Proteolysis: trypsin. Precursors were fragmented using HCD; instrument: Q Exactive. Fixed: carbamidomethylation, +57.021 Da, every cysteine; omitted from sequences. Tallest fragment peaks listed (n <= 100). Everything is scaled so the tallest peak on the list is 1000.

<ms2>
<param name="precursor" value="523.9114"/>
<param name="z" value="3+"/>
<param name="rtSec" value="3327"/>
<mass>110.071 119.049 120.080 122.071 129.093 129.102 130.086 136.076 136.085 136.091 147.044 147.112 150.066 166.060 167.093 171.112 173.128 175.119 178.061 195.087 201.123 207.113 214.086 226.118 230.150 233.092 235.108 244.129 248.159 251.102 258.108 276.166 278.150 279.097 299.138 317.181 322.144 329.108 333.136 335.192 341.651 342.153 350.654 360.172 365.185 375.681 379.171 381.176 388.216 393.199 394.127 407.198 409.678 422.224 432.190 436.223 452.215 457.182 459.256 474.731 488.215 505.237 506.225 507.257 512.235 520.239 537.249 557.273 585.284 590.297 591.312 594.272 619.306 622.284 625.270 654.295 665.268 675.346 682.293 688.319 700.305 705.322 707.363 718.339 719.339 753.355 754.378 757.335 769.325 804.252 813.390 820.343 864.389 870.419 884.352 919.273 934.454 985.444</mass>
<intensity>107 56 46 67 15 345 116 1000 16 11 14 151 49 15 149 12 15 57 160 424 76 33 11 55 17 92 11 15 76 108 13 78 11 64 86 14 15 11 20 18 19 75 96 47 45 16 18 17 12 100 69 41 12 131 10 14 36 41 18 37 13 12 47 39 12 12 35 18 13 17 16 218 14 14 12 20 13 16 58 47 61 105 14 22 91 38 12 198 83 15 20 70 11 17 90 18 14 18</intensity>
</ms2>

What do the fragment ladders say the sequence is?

Precursor m/z 523.9114, charge 3+, neutral mass 1568.712 Da.

Beginning at water plus a proton (19.018), read the y ions from the C-terminus:
y1 147.112: +128.094 = K
y2 248.159: +101.047 = T
y3 335.192: +87.033 = S
y4 422.224: +87.032 = S
y5 537.249: +115.025 = D
y6 594.272: +57.023 = G
y7 757.335: +163.063 = Y
y8 870.419: +113.084 = L/I
y9 985.444: +115.025 = D
Last y ion to MH+: 584.28 = a gap (residues unknown)

The b series is read from the N-terminus and starts from a proton (1.007):
b2 195.087: +194.080 = perhaps G + H (order unknown)
b3 342.153: +147.066 = F
b4 457.182: +115.029 = D
b6 700.305: +243.123 = perhaps D + K, or R + S (order unknown)
b7 813.390: +113.085 = L/I

Between the cleavages of b 457.182 and y 985.444, by the precursor mass: 128.10 = K

Combined: [194.080]FDKDLYGDSSTK. These steps give only the mass of each gap. I and L are not distinguished.

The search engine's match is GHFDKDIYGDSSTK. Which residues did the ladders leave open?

194.080 Da is GH, whose residues add up to 194.080.
The whole peptide comes to 1568.711 Da, against 1568.712 measured.

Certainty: near certain, 99%
Interpreted peaks: Imm-H (110.071) | Imm-F (120.080) | y1-H2O (129.102) | y1-NH3 (130.086) | Imm-Y (136.076) | y1 (147.112) | a2 (167.093) | b2 (195.087) | y2-H2O (230.150) | internal DK (244.129) | y2 (248.159) | y3-H2O (317.181) | y3 (335.192) | b6-H2O 2+ (341.651) | b3 (342.153) | b6 2+ (350.654) | y7 2+ (379.171) | b7 2+ (407.198) | y4 (422.224) | b4 (457.182) | internal FDKD (506.225) | y5 (537.249) | y10 2+ (557.273) | y6 (594.272) | b6-H2O (682.293) | y12 2+ (688.319) | b6 (700.305) | y7 (757.335) | b7 (813.390) | y8 (870.419) | y9 (985.444)
Probably co-isolated: YDDM(ox)AASMK/2 at m/z 524.21, with y2 (278.150) | b2 (279.097) | y3 (365.185) | b3 (394.127) | y4 (436.223) | y5 (507.257) | y6 (654.295) | y7 (769.325) | y8 (884.352)